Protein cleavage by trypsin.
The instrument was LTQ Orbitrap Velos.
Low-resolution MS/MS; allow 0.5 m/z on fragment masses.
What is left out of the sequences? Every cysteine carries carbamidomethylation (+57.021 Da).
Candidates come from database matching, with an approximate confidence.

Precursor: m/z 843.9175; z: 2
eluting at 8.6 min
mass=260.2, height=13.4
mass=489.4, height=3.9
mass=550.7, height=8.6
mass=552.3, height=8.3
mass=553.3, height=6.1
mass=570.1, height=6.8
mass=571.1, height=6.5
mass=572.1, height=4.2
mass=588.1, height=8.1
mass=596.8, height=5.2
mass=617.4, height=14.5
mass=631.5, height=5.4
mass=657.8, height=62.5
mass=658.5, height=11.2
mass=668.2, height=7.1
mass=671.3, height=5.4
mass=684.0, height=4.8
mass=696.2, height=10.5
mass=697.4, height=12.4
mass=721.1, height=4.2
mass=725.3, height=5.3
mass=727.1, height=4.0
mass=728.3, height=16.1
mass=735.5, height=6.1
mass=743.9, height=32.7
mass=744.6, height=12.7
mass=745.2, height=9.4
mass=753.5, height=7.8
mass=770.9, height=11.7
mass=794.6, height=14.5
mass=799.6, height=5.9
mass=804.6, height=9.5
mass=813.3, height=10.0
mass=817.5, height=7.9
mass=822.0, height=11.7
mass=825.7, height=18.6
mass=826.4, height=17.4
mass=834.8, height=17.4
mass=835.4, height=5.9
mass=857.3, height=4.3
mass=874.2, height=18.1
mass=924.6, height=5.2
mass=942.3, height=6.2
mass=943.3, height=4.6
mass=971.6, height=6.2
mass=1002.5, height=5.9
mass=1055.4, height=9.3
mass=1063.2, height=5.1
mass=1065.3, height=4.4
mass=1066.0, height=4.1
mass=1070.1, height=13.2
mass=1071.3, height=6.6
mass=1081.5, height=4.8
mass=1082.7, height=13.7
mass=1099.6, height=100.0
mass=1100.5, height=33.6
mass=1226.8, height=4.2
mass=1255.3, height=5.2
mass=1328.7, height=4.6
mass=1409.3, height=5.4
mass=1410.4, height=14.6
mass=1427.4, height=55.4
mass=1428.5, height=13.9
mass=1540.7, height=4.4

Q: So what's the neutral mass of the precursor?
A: A neutral mass of 1685.820 Da follows from (m/z − 1.00728) × 2.

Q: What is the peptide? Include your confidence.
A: VTGDSQPKEQGQGDLK (prob. 0.99)

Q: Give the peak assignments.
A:
- 260.2: y2
- 550.7: y10^2
- 570.1: b6-H2O
- 588.1: b6
- 617.4: y6
- 657.8: y12^2
- 668.2: b7-NH3
- 728.3: y7-NH3
- 743.9: y14^2
- 745.2: y7
- 770.9: b15^2
- 794.6: y15^2
- 813.3: b8
- 834.8: prec-H2O^2
- 857.3: y8-NH3
- 874.2: y8
- 942.3: b9
- 943.3: b9 iso1
- 1002.5: y9
- 1081.5: y10-H2O
- 1099.6: y10
- 1100.5: y10 iso1
- 1410.4: b14-NH3
- 1427.4: b14
- 1428.5: b14 iso1
- 1540.7: b15

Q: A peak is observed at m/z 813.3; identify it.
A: Ion: b8. m/z: 813.3. Corresponds to the first 8 residues (VTGDSQPK), charge 1+.

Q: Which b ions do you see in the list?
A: b6, b8, b9, b14 and b15.